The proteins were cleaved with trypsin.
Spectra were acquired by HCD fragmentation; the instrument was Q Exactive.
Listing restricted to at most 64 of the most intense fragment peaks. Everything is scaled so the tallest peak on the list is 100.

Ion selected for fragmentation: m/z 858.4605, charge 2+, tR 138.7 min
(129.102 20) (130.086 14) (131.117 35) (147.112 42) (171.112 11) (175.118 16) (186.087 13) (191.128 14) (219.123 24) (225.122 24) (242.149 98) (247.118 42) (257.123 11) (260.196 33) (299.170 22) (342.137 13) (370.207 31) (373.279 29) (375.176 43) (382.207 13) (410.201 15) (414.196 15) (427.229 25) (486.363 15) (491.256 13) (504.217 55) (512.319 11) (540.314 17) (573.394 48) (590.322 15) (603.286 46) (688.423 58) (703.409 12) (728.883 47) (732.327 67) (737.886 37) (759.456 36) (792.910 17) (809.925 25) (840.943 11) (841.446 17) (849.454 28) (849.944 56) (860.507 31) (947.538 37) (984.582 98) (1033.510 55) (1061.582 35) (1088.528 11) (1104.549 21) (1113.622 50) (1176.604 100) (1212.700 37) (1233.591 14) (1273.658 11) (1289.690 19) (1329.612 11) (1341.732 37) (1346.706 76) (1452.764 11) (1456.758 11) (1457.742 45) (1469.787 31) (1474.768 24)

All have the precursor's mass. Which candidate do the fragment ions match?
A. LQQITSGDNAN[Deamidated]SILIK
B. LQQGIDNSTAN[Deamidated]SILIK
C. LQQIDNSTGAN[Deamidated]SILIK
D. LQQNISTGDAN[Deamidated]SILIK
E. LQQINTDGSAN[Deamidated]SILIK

B

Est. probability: 99%
Fragment ions: 129.102 (y1-H2O); 130.086 (y1-NH3); 147.112 (y1); 171.112 (internal-GI); 186.087 (internal-QG); 225.122 (b2-NH3); 242.149 (b2); 257.123 (internal-QQ); 260.196 (y2); 299.170 (internal-QGI); 370.207 (b3); 373.279 (y3); 410.201 (b4-NH3); 414.196 (internal-QGID); 427.229 (b4); 486.363 (y4); 512.319 (a5); 540.314 (b5); 573.394 (y5); 688.423 (y6); 728.883 (y14-H2O++); 737.886 (y14++); 759.456 (y7); 792.910 (y15-H2O++); 849.454 (precursor-H2O++); 849.944 (precursor-NH3++); 860.507 (y8); 947.538 (y9); 1061.582 (y10); 1176.604 (y11); 1289.690 (y12); 1346.706 (y13); 1456.758 (y14-H2O); 1457.742 (y14-NH3); 1474.768 (y14)